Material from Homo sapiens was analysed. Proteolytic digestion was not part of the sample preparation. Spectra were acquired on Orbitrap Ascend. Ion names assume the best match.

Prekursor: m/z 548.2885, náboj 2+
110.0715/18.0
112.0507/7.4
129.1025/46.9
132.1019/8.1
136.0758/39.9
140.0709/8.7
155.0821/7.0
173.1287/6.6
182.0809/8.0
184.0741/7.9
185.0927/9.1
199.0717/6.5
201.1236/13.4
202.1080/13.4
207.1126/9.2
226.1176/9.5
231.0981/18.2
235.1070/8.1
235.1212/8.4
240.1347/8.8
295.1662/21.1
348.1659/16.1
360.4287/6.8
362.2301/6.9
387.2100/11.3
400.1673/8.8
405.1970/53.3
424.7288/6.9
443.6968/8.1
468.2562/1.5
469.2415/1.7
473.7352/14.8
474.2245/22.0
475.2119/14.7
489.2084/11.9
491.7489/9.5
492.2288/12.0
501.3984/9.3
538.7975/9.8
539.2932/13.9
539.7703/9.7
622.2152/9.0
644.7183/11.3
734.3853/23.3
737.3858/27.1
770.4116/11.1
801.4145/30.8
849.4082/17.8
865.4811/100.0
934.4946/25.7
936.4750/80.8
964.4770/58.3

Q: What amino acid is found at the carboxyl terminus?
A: That is leucine or isoleucine (L/I).

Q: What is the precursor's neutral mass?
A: 1094.562 Da = 2 × (m/z − 1.00728).

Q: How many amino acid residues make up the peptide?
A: Number of residues: 9.

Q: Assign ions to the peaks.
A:
y1	132.1019
immonium Y	136.0758
b2	231.0981
y2	295.1662
y7-NH3++	424.7288
b8-H2O++	473.7352
b4	474.2245
y6	737.3858
b7	801.4145
y7	865.4811
b8	964.4770

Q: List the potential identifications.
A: TEKDKQAYL
Probability: 99%

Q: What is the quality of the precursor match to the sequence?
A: Computed m/z 548.2877, giving +1.5 ppm error.

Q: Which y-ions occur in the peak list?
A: y1, y2, y6 and y7.

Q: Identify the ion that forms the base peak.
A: The peak at m/z 865.4811 is y7: the last 7 residues (KDKQAYL), charge 1+.

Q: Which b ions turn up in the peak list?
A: b2, b4, b7 and b8.